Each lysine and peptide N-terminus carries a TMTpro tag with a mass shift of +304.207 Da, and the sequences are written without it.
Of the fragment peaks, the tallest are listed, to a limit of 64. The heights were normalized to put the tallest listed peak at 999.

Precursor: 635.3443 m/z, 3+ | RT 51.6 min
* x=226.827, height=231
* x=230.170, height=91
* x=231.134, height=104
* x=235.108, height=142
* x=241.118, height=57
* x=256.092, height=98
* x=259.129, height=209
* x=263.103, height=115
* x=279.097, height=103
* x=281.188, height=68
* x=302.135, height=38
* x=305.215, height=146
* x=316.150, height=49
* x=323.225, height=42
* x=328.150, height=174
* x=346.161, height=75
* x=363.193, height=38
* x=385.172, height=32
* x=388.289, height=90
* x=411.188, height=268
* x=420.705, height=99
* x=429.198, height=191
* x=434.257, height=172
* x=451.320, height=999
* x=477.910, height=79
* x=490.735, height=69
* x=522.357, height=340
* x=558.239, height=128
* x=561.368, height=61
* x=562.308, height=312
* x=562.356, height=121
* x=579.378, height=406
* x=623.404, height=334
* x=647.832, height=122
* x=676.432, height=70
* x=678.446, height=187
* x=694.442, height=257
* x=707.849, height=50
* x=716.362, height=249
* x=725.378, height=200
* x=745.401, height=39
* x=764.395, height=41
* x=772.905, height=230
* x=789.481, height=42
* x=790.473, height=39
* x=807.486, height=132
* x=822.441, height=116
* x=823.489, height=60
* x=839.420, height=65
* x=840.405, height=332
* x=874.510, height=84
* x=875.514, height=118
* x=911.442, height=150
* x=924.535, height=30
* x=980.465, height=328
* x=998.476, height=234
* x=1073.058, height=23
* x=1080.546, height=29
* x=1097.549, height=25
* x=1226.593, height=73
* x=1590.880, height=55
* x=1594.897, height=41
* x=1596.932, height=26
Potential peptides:
1. EQYDASVEVQK (confidence 99%)
Modified residues: only the fixed ones
Molecular formula: C71[13C]14H136N16[15N]4O28
Theoretical neutral mass: 1903.0184 Da
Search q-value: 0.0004
Species: Bdellovibrio bacteriovorus
Measured neutral mass: 1903.011 Da
Interpreted peaks: internal YD 279.097, whole tag 305.215, internal SVE 316.150, b1 434.257, y1 451.320, y2-H2O 561.368, y2-NH3 562.356, y2 579.378, y3 678.446, b3 725.378, y4-H2O 789.481, y4 807.486, b4 840.405, b5 911.442, b6-H2O 980.465, b6 998.476, b7 1097.549, b8 1226.593

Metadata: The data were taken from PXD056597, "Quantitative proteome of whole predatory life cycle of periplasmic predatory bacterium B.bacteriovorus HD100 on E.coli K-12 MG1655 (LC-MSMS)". The sample was prepared from Bdellovibrio bacteriovorus HD100. The peptides result from digestion with trypsin. Instrument: Orbitrap Fusion Lumos.